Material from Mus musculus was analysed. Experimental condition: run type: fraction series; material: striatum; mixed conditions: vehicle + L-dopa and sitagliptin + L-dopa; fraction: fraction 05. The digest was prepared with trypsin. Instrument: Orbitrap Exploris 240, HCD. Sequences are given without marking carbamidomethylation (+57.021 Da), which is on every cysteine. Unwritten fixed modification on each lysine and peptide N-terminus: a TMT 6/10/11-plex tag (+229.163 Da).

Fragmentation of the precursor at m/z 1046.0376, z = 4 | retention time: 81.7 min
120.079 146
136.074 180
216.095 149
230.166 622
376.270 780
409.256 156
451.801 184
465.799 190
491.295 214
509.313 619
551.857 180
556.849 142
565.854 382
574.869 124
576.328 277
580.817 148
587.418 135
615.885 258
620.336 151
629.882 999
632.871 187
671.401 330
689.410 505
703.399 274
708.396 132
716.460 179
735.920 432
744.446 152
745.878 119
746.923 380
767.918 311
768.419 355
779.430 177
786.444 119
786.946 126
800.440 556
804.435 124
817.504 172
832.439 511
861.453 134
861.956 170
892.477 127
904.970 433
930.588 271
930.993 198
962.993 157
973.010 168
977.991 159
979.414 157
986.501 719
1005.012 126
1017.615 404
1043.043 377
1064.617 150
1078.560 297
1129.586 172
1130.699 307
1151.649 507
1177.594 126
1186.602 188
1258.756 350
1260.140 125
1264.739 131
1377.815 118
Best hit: KETISLQM[Oxidation]EEFNTAIYSNDDLLSSKEDK
Estimated confidence: very strong
Formula: C171[13C]16H302N38[15N]4O62S | Mass error: -16.6 ppm | Explained intensity: 76% | Backbone bonds with an ion: 25 of 27 | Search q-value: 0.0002 | Organism: Mus musculus | Neutral mass: 4180.121 Da | Order taken from the database: F11-N12, S24-K25
Ion assignments: {"b7++": 629.882, "y1": 376.270, "y13++": 986.501, "cleaved tag": 230.166, "b5++": 509.313, "b10++": 832.439, "y6": 1151.649, "y8++": 689.410, "y12++": 904.970, "b5": 1017.615, "b6++": 565.854, "y9++": 746.923, "y14++": 1043.043, "b9++ 13C": 768.419, "b7": 1258.756, "b9++": 767.918, "b6": 1130.699, "y15++": 1078.560, "y6++": 576.328, "b8++": 703.399, "b4": 930.588, "y2": 491.295, "b4++": 465.799, "y7++": 632.871, "immonium Y": 136.074, "b2": 716.460, "b3": 817.504, "y11++ 13C": 861.956, "y13-NH3++": 977.991, "b12++": 962.993, "b3++": 409.256, "y3": 620.336, "y5": 1064.617, "int. NT": 216.095, "immonium F": 120.079, "b6-H2O++": 556.849, "b1": 587.418, "y11++": 861.453, "y7": 1264.739, "y17-NH3++": 1177.594, "b13-NH3++": 1005.012, "y10++": 804.435, "y8": 1377.815}